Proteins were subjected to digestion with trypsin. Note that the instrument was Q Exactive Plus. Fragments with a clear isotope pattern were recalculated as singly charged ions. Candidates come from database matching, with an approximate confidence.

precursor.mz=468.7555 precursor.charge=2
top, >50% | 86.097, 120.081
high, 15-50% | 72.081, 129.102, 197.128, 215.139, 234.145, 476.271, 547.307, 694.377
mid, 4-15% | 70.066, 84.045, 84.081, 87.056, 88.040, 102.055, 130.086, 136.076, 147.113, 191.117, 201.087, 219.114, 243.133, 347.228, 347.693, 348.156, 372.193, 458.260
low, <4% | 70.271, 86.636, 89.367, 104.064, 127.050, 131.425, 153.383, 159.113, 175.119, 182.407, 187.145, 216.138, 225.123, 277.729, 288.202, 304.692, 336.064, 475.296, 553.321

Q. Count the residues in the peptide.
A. 8 residues.

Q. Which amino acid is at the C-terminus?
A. Residue: lysine (K).

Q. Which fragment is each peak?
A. 84.045 (E-18 immonium) | 84.081 (K-17 immonium) | 86.097 (L/I immonium) | 102.055 (a1) | 120.081 (F immonium) | 129.102 (y1-18) | 130.086 (y1-17) | 147.113 (y1) | 191.117 (internal-FA-28) | 201.087 (internal-AE) | 215.139 (a2) | 219.114 (internal-FA) | 225.123 (b2-18) | 234.145 (y2) | 243.133 (b2) | 347.228 (y3) | 347.693 (y6^2) | 348.156 (internal-FAE) | 372.193 (b3-18) | 458.260 (y4-18) | 476.271 (y4) | 547.307 (y5) | 694.377 (y6)

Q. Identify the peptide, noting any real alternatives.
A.
1) ELFAELSK 99%